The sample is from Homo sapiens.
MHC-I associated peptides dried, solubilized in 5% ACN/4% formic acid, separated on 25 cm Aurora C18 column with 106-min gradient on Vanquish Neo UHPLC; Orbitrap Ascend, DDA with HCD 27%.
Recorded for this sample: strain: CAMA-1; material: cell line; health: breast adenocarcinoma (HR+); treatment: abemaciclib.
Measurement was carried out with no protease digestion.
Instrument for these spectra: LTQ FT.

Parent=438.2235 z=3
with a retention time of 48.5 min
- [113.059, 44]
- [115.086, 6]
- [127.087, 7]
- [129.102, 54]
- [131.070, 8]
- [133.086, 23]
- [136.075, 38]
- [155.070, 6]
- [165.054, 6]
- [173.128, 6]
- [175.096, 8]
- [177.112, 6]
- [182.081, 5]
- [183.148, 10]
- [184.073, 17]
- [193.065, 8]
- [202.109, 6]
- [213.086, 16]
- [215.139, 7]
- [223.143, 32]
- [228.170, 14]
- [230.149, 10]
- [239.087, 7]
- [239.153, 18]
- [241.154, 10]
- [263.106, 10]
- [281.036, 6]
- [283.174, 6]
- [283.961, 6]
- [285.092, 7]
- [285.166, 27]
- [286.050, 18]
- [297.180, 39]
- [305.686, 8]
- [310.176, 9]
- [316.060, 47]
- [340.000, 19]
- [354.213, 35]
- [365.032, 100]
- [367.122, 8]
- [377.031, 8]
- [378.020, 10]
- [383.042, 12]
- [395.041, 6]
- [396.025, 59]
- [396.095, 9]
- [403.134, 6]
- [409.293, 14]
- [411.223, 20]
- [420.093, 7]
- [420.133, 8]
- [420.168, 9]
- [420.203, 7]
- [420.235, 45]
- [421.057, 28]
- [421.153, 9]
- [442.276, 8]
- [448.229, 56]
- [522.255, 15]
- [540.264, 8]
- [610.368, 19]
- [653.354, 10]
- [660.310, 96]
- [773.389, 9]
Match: RQYPDLETKY
Chance of being right: 0.99
Modifications: none; Formula: C59H89N15O19; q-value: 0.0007; Protein match: Zinc finger protein 82 homolog (ZFP82, Q8N141); Location: 73-82; Species: Homo sapiens; Residues whose order the peaks leave open: R1-Q2, P4-D5
Marked peaks:
mz,ion
136.075,imm. Y
182.081,y1
285.166,b2
310.176,y2
411.223,y3
420.235,a3
448.229,b3
522.255,y4-H2O
540.264,y4
653.354,y5
660.310,b5
773.389,b6